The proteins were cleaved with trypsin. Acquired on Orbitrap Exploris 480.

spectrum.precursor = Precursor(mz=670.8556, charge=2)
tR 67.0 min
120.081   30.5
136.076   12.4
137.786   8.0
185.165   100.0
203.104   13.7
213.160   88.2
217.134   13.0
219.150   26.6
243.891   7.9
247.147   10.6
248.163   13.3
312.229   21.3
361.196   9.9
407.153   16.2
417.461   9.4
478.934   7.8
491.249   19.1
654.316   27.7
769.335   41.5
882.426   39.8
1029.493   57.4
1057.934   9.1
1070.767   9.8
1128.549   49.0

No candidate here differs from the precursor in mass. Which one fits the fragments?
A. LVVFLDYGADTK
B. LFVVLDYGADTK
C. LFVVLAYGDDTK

The answer is A. Matches among the b and y ions: 9 for A, 5 for B and 4 for C.

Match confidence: 99%
Peak identities: 185.165 a2, 213.160 b2, 1029.493 y9, 1128.549 y10, 769.335 y7, 882.426 y8, 120.081 imm F, 654.316 y6, 219.150 VF-CO internal, 312.229 b3, 491.249 y5, 248.163 y2, 136.076 imm Y, 247.147 VF internal